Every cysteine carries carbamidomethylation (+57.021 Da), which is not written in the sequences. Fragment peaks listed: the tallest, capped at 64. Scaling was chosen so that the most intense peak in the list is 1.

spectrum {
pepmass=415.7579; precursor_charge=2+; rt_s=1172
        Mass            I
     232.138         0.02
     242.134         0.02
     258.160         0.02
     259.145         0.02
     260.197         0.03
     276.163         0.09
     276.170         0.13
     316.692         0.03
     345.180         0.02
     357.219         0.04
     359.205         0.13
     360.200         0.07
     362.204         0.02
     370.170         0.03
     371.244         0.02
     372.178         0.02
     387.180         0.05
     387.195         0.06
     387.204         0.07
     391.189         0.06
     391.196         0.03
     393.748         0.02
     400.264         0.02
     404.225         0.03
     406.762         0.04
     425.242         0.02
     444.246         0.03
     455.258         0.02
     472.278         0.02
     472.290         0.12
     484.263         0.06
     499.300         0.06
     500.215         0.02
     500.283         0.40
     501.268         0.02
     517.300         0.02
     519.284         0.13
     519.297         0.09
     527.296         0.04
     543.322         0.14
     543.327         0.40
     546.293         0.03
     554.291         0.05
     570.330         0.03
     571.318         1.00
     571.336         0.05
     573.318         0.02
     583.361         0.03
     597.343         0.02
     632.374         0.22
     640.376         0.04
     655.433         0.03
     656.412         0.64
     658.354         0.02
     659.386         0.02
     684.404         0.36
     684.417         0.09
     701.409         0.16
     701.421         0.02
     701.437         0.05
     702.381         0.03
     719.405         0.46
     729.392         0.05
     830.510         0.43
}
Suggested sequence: TREIALK
Confidence: good, 90%
Calculated monoisotopic mass: 829.5022 Da
Share of listed intensity explained: 56%
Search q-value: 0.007
Measured neutral mass: 829.501 Da
Order taken from the database: T1-E3
Annotated peaks:
b(4)-NH3++: 242.134
y(2): 260.197
a(3): 359.205
b(3)-NH3: 370.170
b(3): 387.195
a(4): 472.290
b(4): 500.283
a(5): 543.327
b(5)-NH3: 554.291
b(5): 571.318
a(6): 656.412
b(6): 684.404
precursor: 830.510

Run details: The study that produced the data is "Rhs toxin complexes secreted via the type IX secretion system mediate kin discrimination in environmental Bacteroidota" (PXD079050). The sample originates from Chryseobacterium nematophagum. Experimental condition: material: culture supernatant (secreted proteins); time: overnight culture; extract: TCA precipitation. Protease: trypsin. The measurements were made on timsTOF HT.